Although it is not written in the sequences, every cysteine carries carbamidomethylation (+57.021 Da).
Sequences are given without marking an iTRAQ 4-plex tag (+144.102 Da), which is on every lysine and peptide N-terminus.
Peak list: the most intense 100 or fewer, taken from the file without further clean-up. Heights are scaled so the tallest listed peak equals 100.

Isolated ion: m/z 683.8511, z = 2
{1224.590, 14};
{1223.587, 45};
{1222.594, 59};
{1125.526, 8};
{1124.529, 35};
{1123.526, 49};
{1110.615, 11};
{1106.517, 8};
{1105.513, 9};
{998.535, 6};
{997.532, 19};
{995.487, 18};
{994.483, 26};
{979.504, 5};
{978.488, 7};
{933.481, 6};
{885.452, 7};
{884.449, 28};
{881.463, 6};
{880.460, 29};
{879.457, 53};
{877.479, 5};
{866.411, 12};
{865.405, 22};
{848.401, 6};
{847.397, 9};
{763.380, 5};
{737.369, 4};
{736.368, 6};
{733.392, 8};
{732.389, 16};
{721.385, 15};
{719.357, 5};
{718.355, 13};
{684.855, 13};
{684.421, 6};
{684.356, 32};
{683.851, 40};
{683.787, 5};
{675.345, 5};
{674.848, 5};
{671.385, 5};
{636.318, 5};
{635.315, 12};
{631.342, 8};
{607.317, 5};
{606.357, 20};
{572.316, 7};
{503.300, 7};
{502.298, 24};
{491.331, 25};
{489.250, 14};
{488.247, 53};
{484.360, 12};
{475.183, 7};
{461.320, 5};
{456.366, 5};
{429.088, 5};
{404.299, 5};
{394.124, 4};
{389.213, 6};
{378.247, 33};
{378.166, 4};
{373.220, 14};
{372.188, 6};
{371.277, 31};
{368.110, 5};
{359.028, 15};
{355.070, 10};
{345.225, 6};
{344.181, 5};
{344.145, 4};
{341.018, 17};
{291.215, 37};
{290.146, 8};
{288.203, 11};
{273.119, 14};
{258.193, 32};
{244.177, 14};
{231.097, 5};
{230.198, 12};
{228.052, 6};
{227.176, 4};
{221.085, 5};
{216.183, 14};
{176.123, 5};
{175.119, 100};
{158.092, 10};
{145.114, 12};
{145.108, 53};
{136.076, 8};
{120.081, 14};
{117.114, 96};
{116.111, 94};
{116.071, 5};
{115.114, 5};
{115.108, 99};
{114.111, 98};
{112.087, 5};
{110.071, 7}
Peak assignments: y1 = 175.119, y2 = 290.146, y3 = 389.213, y4 = 502.298, y5 = 631.342, y6 = 732.389, y7 = 879.457, y8 = 994.483, y9 = 1123.526, b1 = 244.177, b2 = 373.220, b3 = 488.247, b4 = 635.315, b5 = 736.368, b6 = 865.405, b7 = 978.488, y1-NH3 = 158.092, y2-NH3 = 273.119, y3-NH3 = 372.188, y9-H2O = 1105.513, b5-H2O = 718.355, b6-H2O = 847.397, a1 = 216.183, a2 = 345.225, a4 = 607.317, p-H2O^2 = 674.848, p-NH3^2 = 675.345, p^2 = 683.851, internal TE = 231.097, internal TEL = 344.181, internal FTE = 378.166, imm(R-NH3) = 112.087, imm(F) = 120.081, tag ion = 145.108, reporter = 114.111, reporter = 115.108, reporter = 115.114, reporter = 116.111, reporter = 117.114, y1 isotope = 176.123, b3 isotope = 489.250, y4 isotope = 503.300, b4 isotope = 636.318, p^2 isotope = 684.356, p^2 2nd isotope = 684.855, b5-H2O isotope = 719.357, y6 isotope = 733.392, b5 isotope = 737.369, b6-H2O isotope = 848.401, b6 isotope = 866.411, y7 isotope = 880.460, y7 2nd isotope = 881.463, y8 isotope = 995.487, y9-H2O isotope = 1106.517, y9 isotope = 1124.529, y9 2nd isotope = 1125.526
Matches:
#1 VEDFTELVDR (firm)
Modified residues: only the fixed ones; Mass error: -1.6 ppm; Intensity explained: 68%; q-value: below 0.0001; Organism: Mus musculus

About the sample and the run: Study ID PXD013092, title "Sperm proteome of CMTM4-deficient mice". Sample species: Mus musculus. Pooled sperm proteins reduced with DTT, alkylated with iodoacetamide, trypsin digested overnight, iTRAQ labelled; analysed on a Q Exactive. Digest: trypsin. Acquisition was done on Q Exactive.